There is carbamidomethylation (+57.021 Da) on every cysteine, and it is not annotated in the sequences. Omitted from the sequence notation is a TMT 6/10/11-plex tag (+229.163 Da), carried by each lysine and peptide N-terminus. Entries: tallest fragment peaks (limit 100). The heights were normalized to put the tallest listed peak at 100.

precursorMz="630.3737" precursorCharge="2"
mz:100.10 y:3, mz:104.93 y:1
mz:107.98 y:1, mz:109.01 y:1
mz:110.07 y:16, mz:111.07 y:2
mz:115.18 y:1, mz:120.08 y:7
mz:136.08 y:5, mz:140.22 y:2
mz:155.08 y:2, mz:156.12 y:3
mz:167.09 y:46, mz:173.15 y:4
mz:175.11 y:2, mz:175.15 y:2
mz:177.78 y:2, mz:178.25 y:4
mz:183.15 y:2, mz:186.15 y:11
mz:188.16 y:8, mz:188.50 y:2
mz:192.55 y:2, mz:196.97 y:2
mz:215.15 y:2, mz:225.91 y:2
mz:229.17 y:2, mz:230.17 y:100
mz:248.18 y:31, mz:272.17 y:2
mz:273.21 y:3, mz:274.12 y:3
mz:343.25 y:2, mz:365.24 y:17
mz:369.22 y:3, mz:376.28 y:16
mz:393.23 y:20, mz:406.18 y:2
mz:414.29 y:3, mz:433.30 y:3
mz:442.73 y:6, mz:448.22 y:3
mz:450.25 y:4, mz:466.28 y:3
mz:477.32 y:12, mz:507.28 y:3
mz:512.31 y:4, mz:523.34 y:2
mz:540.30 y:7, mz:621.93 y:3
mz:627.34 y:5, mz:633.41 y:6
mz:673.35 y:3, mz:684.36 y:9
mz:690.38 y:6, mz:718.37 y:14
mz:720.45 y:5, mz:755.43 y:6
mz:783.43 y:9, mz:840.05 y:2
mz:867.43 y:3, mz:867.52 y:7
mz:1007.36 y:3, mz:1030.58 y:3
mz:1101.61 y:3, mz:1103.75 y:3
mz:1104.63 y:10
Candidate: YFSGVTK [very high]
Mods: only the fixed ones | Formula: C54[13C]8H96N10[15N]2O15 | Calculated monoisotopic mass: 1258.7327 Da | Precursor error: +0.1 ppm | Backbone bonds with an ion: 6 of 6 | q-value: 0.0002 | Protein match: tRNA (guanine(10)-N(2))-methyltransferase TRMT11 (TRMT11, Q7Z4G4) | Protein positions: 446-452 | Species: Homo sapiens
Peak assignments: intact tag (230.17), b1 (393.23), a1 (365.24), y1 (376.28), y2 (477.32), b4 (684.36), b5 (783.43), b2 (540.30), y6 (867.52), imm(F) (120.08), y4 (633.41), a5 (755.43), b3 (627.34), imm(Y) (136.08), y5 (720.45), a2 (512.31)

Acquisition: The sample was taken from Homo sapiens. Recorded for this sample: material: secretome (cell culture supernatant). Peptides were produced with trypsin as the protease. MS used: Q Exactive.